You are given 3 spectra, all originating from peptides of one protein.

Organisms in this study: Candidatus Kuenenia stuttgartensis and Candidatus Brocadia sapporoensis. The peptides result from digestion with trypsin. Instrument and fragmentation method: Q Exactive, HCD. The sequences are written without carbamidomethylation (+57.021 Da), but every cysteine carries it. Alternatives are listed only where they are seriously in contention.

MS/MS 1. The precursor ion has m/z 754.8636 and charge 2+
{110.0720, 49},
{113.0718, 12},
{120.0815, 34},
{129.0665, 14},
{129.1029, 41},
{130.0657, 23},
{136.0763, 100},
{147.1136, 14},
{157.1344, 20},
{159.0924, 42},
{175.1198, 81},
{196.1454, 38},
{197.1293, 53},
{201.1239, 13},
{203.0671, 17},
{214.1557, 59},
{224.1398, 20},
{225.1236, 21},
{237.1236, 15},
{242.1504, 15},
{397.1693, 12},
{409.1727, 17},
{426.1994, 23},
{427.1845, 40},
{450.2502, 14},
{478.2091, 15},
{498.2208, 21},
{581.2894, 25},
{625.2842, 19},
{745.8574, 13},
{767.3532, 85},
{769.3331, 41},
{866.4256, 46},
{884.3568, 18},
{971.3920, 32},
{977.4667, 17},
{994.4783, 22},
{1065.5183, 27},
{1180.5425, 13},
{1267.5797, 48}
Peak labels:
y1 +R 175.12
y3 +FQ 450.25
y4 +M 581.29
y6 +GE 767.35
y7 +V 866.43
y8 +Q 994.48
y9 +A 1065.52
y10 +D 1180.54
y11 +S 1267.58
b2 +QL 242.15
b2-H2O 224.14
b2-NH3 225.12
b4-H2O 426.20
b4-NH3 427.18
b5-NH3 498.22
a2 214.16
p-H2O++ 745.86
int LS 201.12
int SD 203.07
immonium F 120.08
Proposed sequence: QLSDAQVGEMFQR (confidence 99%)
Probable second peptide in the scan: GMAHGSWNDATYSDGSFGMDR, charge 3, m/z 754.64; its peaks: b4 397.17, y4 478.21, y7 769.33, y8 884.36, y9 971.39

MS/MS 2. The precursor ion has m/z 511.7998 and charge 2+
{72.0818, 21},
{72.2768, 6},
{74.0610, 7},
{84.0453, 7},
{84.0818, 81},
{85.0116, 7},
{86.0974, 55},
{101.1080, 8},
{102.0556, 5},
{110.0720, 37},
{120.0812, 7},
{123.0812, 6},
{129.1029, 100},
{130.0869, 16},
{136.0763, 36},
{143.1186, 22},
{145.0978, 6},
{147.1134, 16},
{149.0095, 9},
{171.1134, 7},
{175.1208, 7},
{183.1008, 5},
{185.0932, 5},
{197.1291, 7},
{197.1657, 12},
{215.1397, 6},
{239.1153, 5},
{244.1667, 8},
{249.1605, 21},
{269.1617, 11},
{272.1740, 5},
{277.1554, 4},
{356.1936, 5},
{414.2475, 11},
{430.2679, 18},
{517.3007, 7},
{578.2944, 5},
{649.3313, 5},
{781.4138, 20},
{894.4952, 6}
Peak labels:
y1 +K 147.11
y4 +PSV 430.27
y5 +S 517.30
y7 +TY 781.41
y8 +I 894.50
y1-H2O 129.10
y1-NH3 130.09
a1 101.11
immonium V 72.08
immonium T 74.06
immonium K-NH3 84.08
immonium L/I 86.10
immonium Y 136.08
Proposed sequence: KITYSPSVK (confidence 99%)

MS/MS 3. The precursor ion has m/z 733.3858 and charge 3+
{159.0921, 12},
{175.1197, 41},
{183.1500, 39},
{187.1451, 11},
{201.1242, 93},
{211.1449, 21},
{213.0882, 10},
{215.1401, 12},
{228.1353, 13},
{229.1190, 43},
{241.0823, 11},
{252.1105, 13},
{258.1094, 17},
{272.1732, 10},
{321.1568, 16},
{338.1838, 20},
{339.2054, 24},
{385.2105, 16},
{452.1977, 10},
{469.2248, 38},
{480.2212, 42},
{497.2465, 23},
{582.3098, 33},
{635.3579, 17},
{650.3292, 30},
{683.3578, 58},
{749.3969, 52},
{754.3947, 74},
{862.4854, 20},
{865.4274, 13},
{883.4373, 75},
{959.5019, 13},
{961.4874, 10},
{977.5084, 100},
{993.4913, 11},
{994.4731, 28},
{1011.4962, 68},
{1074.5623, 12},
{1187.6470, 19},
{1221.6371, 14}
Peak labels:
y1 +R 175.12
y2 +Y 338.18
y3 +M 469.22
y4 +L 582.31
y5 +T 683.36
y6 +A 754.39
y7 +E 883.44
y8 +Q 1011.50
y10 +PL 1221.64
b2 +DI 229.12
b4 +VG 385.21
b6 +IH 635.36
b7 +N 749.40
b8 +L 862.49
b9 +D 977.51
b10 +P 1074.56
b11 +L 1187.65
y2-NH3 321.16
y3-NH3 452.20
y7-H2O 865.43
y8-H2O 993.49
y8-NH3 994.47
y8-H2O++ 497.25
b9-H2O 959.50
a2 201.12
int PL-CO 183.15
int TL-CO 187.15
int PL 211.14
int DP 213.09
int TL 215.14
int NL 228.14
int HN 252.11
int QE 258.11
int PLQ 339.21
int HNLD 480.22
Proposed sequence: DIVGIHNLDPLQEATLMYR (confidence 99%)

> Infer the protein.
Hemerythrin HHE cation binding domain protein (KsCSTR_40340, Q1Q7N9, Kuenenia stuttgartiensis).

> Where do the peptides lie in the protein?
DIVGIHNLDPLQEATLMYR (42-60), KITYSPSVK (86-94), QLSDAQVGEMFQR (220-232).

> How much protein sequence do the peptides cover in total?
Sequence coverage is 15% (41 of 265 residues).